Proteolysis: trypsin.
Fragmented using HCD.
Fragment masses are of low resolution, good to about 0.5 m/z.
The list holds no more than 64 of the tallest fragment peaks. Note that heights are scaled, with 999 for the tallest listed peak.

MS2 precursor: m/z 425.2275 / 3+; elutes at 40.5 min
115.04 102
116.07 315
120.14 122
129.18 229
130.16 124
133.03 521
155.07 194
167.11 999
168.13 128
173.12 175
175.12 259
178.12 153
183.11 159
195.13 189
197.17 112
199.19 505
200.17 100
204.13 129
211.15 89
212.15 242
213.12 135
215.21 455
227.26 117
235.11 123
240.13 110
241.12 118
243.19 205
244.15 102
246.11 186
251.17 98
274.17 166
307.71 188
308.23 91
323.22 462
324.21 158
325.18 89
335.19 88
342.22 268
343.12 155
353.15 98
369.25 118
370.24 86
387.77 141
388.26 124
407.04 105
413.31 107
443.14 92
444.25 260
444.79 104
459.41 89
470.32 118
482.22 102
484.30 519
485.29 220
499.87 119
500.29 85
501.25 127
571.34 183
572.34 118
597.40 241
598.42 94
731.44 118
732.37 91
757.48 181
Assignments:
175.12: y1 +R
167.11: y3^2 +GT
387.77: y7^2
444.79: y8^2 +N
129.18: b2^2 +KQ
499.87: b9^2
482.22: b4-18
First choice: KQENQANKGTR (confidence 65%)